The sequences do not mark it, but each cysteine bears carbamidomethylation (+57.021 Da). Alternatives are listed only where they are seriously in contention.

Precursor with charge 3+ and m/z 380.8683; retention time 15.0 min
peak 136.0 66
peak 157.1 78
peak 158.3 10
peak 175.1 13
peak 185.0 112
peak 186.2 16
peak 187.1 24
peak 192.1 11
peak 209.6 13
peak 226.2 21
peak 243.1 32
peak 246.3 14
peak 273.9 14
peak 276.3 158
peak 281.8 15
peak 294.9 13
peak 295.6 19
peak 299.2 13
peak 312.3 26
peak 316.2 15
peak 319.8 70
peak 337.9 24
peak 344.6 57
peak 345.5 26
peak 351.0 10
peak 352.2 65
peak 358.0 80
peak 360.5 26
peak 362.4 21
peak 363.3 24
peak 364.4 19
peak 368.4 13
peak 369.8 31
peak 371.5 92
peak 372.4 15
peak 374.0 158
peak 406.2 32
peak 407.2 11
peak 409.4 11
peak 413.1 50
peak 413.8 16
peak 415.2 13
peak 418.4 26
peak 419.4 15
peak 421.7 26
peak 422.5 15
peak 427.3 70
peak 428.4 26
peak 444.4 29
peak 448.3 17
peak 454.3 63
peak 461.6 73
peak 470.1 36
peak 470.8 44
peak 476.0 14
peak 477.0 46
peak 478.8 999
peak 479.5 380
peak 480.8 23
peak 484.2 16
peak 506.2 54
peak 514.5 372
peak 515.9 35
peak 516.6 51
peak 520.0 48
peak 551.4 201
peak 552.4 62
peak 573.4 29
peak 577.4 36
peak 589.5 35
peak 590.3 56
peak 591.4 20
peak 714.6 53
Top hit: LANQYPAAHR (prob. 0.99)
Mods: none
Calculated mass: 1139.5836 Da
Error: -0.5 ppm
Cleavages seen: 7 of 9
Precursor neutral mass: 1139.583 Da
Order taken from the database: H9-R10
Fragment ions: {"136.0": "Imm-Y", "185.0": "b2", "276.3": "y5²⁺", "312.3": "y2", "358.0": "y6²⁺", "421.7": "y7²⁺", "427.3": "b4", "428.4": "b4+i", "454.3": "y4", "478.8": "y8²⁺", "514.5": "y9²⁺", "551.4": "y5", "552.4": "y5+i", "590.3": "b5", "591.4": "b5+i"}

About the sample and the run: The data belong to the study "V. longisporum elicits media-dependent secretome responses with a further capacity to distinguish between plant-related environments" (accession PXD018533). The analysed material came from Verticillium longisporum. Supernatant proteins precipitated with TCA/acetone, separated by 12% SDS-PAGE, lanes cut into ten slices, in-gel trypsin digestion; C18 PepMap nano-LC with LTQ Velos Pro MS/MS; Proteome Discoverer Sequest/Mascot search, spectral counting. The sample: strain: Vl43; material: culture supernatant (exoproteome); medium: simulated xylem medium; time: 4 days in test medium after 4 days pre-culture. The proteins underwent trypsin digestion. Fragmentation by CID; spectra measured on LTQ Orbitrap Velos. MS2 resolution: low (0.5 m/z tolerance).